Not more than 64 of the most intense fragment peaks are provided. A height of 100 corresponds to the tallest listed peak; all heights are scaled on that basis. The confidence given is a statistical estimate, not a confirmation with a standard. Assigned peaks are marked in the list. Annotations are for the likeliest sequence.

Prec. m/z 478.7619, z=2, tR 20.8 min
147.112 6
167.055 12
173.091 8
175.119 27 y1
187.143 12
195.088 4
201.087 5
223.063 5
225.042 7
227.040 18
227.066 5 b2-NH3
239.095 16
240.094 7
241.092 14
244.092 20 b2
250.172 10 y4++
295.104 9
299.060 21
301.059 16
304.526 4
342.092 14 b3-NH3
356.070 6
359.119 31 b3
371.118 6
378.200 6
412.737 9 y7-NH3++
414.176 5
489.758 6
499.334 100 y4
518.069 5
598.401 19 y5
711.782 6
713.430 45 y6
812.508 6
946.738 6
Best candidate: DQDVPVKR [98%]
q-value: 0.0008
From protein: Protocadherin Fat 1 (FAT1, Q14517)
Residues: 1536-1543
Organism: Homo sapiens
Order taken from the database: D1-Q2, P5-K7

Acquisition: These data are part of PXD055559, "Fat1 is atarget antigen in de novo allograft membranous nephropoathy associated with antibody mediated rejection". The sample comes from Homo sapiens. Sample details: material: kidney allograft glomeruli (laser-microdissected, FFPE). The enzyme used for digestion was trypsin. Instrument: Q Exactive.